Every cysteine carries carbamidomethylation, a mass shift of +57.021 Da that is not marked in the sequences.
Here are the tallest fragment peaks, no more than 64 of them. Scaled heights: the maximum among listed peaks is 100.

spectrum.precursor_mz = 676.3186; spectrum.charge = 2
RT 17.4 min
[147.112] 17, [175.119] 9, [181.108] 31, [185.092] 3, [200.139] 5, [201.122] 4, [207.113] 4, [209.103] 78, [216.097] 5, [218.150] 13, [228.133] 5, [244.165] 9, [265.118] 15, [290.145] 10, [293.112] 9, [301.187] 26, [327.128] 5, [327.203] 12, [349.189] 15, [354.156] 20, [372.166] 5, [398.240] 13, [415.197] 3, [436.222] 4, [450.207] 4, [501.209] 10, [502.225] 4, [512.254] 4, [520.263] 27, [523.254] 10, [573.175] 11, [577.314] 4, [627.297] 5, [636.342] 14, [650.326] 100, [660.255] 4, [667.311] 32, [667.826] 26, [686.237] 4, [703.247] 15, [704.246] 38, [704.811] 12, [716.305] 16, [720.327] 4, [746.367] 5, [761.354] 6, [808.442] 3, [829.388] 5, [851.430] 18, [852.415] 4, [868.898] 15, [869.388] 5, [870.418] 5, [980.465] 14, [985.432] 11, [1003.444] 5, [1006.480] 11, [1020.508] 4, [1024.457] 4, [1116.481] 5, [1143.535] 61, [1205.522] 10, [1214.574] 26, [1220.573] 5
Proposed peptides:
1. HAYESQISSMAK (prob. 99%)
Modifications: none; Calculated mass: 1350.6238 Da; Error: -0.9 ppm; Intensity explained: 52%; Protein match: Centrosomal protein of 135 kDa (CEP135, Q66GS9); Location: 940-951; Measured neutral mass: 1350.623 Da; Order not shown by the fragments: S5-Q6
Ion assignments: 209.103 b2; 1143.535 y10; 667.311 parent-H2O 2+; 181.108 a2; 1214.574 y11; 354.156 b3-H2O; 851.430 y8; 147.112 y1; 716.305 b6; 349.189 y3; 265.118 int YE-CO; 636.342 y6; 980.465 y9; 218.150 y2; 985.432 b9-H2O; 1205.522 b11; 501.209 b4; 523.254 y5; 293.112 int YE; 216.097 int SQ; 372.166 b3; 829.388 b7; 1116.481 b10-H2O; 1003.444 b9; 200.139 y2-H2O; 436.222 y4; 201.122 y2-NH3; 502.225 b9 2+; 415.197 b7 2+

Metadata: Organism of origin: Homo sapiens. The fragmentation method was HCD.